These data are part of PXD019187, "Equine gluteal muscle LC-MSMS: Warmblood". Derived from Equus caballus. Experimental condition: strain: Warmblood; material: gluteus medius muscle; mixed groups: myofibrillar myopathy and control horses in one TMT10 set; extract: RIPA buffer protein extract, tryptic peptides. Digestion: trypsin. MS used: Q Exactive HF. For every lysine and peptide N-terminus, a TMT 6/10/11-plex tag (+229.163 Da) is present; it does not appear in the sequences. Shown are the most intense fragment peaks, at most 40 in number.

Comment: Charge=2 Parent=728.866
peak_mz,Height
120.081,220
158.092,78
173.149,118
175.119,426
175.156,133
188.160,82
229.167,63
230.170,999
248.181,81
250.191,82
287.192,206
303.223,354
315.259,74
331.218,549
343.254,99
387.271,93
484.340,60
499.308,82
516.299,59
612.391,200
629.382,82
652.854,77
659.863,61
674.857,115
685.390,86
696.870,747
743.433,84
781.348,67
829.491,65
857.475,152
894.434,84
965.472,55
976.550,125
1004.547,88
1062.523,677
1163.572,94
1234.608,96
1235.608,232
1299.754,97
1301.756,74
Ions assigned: y1 +R (175.119); b1 +T (331.218); b3 +PA (499.308); b4 +L (612.391); b5 +M (743.433); b6 +N (857.475); b7 +F (1004.547); y1-NH3 (158.092); y6-CH4SO (781.348); y7-CH4SO (894.434); y8-CH4SO (965.472); y9-CH4SO (1062.523); a1 (303.223); a6 (829.491); a7 (976.550); prec-CH4SO++ (696.870); imm F (120.081); tag ion (230.170)
Ranked matches:
* TPALMNFMM[Oxidation]R (toss-up)
* TPALMNFM[Oxidation]MR (toss-up)
Source protein: Growth hormone inducible transmembrane protein (GHITM, K9K4F5); Residues: 148-157; Protein's organism: Equus caballus; Neutral mass: 1455.717 Da